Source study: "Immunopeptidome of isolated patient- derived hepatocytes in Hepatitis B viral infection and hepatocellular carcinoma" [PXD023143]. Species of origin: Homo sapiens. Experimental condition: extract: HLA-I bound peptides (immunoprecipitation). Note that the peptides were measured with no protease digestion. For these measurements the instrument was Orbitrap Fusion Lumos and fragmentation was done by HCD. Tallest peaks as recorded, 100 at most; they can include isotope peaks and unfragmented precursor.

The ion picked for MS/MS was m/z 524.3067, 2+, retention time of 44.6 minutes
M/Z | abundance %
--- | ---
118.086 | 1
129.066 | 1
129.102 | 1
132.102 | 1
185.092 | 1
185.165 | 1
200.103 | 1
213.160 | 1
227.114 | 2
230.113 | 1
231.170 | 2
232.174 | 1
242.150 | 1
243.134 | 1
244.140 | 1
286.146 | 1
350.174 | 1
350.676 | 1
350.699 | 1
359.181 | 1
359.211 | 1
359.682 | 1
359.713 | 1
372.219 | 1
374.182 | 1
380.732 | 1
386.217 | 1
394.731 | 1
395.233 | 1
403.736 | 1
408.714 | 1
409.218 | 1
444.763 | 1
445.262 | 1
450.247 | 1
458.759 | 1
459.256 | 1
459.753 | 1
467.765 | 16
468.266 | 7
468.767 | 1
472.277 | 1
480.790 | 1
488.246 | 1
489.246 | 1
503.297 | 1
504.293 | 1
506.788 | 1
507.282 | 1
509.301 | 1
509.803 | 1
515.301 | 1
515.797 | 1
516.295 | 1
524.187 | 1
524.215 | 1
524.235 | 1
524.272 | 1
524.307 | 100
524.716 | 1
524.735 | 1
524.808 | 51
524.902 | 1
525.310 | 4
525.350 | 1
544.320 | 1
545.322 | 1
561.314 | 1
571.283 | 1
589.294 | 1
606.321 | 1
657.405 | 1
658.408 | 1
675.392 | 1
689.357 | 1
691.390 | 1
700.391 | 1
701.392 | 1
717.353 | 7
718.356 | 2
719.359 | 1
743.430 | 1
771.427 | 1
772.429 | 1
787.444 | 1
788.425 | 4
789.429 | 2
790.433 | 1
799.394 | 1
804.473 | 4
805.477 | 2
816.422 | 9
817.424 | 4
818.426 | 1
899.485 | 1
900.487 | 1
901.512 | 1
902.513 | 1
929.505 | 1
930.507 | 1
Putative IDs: {"SRFLGRAQL": "high, 99%"}
Mods: none
Chemical formula: C46H78N16O12
Calculated mass: 1046.5985 Da
Error: +0.3 ppm
Matched intensity: 71%
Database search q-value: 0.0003
Species: Homo sapiens
Identified fragments:
- 132.102: y1
- 227.114: b2-NH3
- 242.150: y2-H2O
- 243.134: y2-NH3
- 244.140: b2
- 350.699: b6-NH3++
- 359.211: b6++
- 359.713: b6++ 13C
- 374.182: b3-NH3
- 386.217: b7-NH3++
- 394.731: b7++
- 395.233: b7++ 13C
- 450.247: b8-NH3++
- 458.759: b8++
- 472.277: y8-NH3++
- 480.790: y8++
- 504.293: b4
- 515.301: precursor-H2O++
- 515.797: precursor-NH3++
- 516.295: precursor-NH3++ 13C
- 524.307: precursor++
- 524.808: precursor++ 13C
- 525.310: precursor++ 13C2
- 544.320: y5
- 545.322: y5 13C
- 561.314: b5
- 657.405: y6
- 658.408: y6 13C
- 700.391: b6-NH3
- 701.392: b6-NH3 13C
- 771.427: b7-NH3
- 772.429: b7-NH3 13C
- 787.444: y7-NH3
- 804.473: y7
- 805.477: y7 13C
- 899.485: b8-NH3
- 900.487: b8-NH3 13C